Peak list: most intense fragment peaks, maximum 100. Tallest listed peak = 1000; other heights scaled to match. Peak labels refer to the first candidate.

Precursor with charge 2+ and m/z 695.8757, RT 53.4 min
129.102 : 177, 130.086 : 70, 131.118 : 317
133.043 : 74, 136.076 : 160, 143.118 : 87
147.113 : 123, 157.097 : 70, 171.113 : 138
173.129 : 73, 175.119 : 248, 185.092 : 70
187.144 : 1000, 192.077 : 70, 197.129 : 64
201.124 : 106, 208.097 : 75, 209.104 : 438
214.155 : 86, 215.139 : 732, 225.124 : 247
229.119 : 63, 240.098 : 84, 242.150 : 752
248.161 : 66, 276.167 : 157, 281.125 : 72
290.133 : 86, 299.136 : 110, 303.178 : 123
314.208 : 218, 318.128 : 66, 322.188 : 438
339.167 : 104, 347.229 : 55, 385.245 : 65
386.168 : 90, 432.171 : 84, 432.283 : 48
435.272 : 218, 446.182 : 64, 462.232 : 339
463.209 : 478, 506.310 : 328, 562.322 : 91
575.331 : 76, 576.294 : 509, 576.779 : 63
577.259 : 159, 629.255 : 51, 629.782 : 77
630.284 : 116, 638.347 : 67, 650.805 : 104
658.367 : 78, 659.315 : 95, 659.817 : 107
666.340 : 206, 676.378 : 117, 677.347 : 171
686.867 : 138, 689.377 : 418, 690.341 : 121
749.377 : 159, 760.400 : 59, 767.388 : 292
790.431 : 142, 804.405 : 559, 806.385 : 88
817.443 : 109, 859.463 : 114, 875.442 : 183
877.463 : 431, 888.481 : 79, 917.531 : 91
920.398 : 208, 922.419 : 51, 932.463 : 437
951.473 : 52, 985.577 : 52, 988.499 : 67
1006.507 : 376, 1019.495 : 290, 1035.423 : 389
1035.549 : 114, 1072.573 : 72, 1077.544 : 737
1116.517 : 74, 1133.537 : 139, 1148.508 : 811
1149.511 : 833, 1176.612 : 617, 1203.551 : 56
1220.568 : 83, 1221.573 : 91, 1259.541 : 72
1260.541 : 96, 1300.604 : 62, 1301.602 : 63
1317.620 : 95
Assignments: 147.113 [y_1], 347.229 [y_3], 562.322 [y_5], 677.347 [y_6], 790.431 [y_7], 877.463 [y_8], 1006.507 [y_9], 1077.544 [y_10], 1176.612 [y_11], 215.139 [b_2], 314.208 [b_3], 385.245 [b_4], 129.102 [y_1-H2O], 130.086 [y_1-NH3], 988.499 [y_9-H2O], 197.129 [b_2-H2O], 187.144 [a_2], 686.867 [p-H2O²⁺]
Rank 1: TIVAESLDNTSIK
Confidence: 0.99
Next best: none in contention
Modified residues: none
Precursor mass error: +1.2 ppm
Intensity explained: 27%
Bond coverage: 9 of 12
Stretches of unproven order: T1-I2, N9-T10, S11-I12
Apparently also in the isolation window: AHILAC(cam)TPSNSGADLLC(cam)QR, charge 3, m/z 695.34; its peaks: 175.119 [y_1], 209.104 [b_2], 303.178 [y_2], 322.188 [b_3], 435.272 [b_4], 463.209 [y_3], 506.310 [b_5], 576.294 [y_4], 666.340 [b_6], 689.377 [y_5], 767.388 [b_7], 804.405 [y_6], 875.442 [y_7], 932.463 [y_8], 951.473 [b_9], 1019.495 [y_9], 1133.537 [y_10], 1220.568 [y_11], 1317.620 [y_12]

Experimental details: Sample from Cricetulus griseus. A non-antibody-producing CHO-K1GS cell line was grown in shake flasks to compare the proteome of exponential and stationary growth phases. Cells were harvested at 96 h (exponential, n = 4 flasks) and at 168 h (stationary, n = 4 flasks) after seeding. Sample details: strain: CHO-K1GS (non-antibody producing); material: cell pellet; medium: CD FortiCHO with 4 mM L-glutamine; treatment: cycloheximide before harvest; dose: 100 µg/ml for 5 min; time: 96 h (exponential phase). Digested with trypsin. Tandem mass spectra were obtained on Orbitrap Eclipse by means of HCD fragmentation.